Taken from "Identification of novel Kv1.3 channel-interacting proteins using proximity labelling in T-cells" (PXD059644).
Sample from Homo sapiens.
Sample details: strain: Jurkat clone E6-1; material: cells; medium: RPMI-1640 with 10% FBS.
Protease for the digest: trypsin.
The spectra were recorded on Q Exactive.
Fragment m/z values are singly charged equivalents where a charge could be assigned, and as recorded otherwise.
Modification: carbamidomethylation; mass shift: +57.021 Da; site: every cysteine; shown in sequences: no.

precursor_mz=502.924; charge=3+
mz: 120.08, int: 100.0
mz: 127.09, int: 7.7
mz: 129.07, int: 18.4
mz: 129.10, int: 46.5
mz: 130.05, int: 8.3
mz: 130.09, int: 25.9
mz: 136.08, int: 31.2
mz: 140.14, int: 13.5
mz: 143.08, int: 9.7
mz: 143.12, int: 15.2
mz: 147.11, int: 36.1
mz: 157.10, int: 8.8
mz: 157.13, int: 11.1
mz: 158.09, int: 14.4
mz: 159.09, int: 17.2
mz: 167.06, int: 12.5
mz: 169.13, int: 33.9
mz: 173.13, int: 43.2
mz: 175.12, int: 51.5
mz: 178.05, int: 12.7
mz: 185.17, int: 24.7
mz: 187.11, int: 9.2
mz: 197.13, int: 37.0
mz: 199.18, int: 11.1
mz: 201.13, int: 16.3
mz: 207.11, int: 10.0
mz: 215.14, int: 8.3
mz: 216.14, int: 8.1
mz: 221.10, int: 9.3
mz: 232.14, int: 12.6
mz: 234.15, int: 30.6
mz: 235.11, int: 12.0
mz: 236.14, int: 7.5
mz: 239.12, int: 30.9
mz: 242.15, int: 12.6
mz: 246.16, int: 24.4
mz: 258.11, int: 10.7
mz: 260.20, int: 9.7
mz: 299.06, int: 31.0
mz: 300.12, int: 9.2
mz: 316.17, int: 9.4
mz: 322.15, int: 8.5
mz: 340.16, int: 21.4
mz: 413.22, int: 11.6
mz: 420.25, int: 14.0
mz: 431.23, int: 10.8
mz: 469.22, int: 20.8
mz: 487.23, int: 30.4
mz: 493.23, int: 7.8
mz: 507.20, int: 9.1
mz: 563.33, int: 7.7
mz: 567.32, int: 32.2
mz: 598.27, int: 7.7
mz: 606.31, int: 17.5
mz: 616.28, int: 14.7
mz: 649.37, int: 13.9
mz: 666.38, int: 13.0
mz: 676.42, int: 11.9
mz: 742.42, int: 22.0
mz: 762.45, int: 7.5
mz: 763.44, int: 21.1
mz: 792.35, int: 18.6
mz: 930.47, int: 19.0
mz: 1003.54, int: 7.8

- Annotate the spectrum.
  {"y1 +K": 147.11, "y2 +S": 234.15, "y4 +SV": 420.25, "y5 +F": 567.32, "y6 +V": 666.38, "y7 +P": 763.44, "b2 +HT": 239.12, "b3 +T": 340.16, "b4 +F": 487.23, "b5 +E": 616.28, "y1-H2O": 129.10, "y1-NH3": 130.09, "y2-H2O": 216.14, "b2-H2O": 221.10, "b3-H2O": 322.15, "b4-H2O": 469.22, "b5-H2O": 598.27, "int(PVFS)": 431.23, "immonium F": 120.08}

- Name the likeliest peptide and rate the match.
  HTTFEQPVFSVSK [confident]